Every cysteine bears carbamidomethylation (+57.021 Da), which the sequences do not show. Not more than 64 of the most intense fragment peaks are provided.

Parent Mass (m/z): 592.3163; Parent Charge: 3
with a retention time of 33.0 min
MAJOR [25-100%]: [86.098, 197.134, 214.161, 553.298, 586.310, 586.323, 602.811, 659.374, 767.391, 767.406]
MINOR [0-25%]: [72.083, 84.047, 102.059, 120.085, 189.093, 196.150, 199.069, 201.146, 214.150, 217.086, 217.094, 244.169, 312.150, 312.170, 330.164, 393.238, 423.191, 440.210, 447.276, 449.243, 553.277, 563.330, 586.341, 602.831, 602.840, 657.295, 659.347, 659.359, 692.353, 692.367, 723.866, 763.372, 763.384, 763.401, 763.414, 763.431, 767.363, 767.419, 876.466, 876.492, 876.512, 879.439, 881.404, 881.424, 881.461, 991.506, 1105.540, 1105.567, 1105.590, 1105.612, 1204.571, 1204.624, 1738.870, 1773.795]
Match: QLSEIVNDLAERYPK
Certainty: 0.99
Next best: none found
PTMs: none
Elemental formula: C78H127N21O26
Theoretical neutral mass: 1773.9261 Da
Precursor mass error: +0.5 ppm
Intensity explained: 43%
Bonds covered: 10 of 14
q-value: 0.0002
Protein: DNA-directed RNA polymerase subunit beta' (rpoC, A0A423V2V0)
Species: Streptomyces globisporus
Labelled peaks: 244.169 (y2); 563.330 (y4); 692.367 (y5); 763.414 (y6); 876.492 (y7); 991.506 (y8); 1105.567 (y9); 553.277 (y9(2+)); 1204.624 (y10); 602.811 (y10(2+)); 659.359 (y11(2+)); 767.406 (y13(2+)); 312.150 (b3-17); 440.210 (b4-18); 553.298 (b5-18); 767.391 (b7-17); 881.424 (b8-18); 586.310 (precursor-18(3+)); 330.164 (int(LSE)); 72.083 (V immonium); 86.098 (L/I immonium)

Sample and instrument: Material from Streptomyces globisporus was analysed. The sample: material: mycelium; setting: rhizosphere isolate of wild medicinal plants; medium: ISP-4 broth; time: 3 days growth; extract: intracellular proteins, tryptic digest. The peptides result from digestion with trypsin. Spectra from TripleTOF 5600.